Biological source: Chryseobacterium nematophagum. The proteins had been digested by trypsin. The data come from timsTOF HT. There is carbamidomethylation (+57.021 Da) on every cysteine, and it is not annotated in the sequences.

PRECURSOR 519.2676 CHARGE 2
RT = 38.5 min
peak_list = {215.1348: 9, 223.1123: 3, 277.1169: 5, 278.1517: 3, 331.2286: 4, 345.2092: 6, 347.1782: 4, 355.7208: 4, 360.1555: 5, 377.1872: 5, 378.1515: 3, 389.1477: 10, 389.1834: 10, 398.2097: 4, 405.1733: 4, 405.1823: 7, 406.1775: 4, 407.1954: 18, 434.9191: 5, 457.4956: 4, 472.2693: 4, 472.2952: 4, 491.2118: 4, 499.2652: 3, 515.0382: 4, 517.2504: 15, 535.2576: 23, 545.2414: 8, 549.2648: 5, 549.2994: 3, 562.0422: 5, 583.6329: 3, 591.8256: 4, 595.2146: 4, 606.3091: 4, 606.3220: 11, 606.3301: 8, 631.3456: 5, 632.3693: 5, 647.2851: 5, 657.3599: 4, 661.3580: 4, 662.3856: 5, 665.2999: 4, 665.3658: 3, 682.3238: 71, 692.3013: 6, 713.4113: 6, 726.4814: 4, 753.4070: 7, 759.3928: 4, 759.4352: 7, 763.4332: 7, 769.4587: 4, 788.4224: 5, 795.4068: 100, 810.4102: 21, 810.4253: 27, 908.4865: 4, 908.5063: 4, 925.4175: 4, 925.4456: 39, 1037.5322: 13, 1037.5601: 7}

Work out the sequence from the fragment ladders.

A neutral mass of 1036.521 Da follows from the precursor at m/z 519.2676 with charge 2+.

The y ladder begins at 19.018 (water plus a proton) and is read from the C-terminus:
y2 278.1517: +259.1339 = a gap that may be K + M (this step gives no order)
y3 407.1954: +129.0437 = E
y4 535.2576: +128.0622 = Q
y5 682.3238: +147.0662 = F
y6 795.4068: +113.0830 = L/I
y7 908.4865: +113.0797 = L/I
Last y ion to MH+: 129.04 = E

Sequence with mass gaps: ELLFQE{259.1339}. Leu and Ile weigh the same, so both are written L.

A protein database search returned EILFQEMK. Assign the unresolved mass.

259.1339 = MK (calculated 259.135)
The peptide's calculated mass is 1036.526 Da.

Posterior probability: 0.90
Fragment assignments:
a2 215.13
y2 278.15
internal QEM 389.15
y3-H2O 389.18
y6 2+ 398.21
y3 407.20
y4-H2O 517.25
y4 535.26
b5 631.35
y5-NH3 665.30
y5 682.32
y6 795.41
y7 908.49
p 1037.53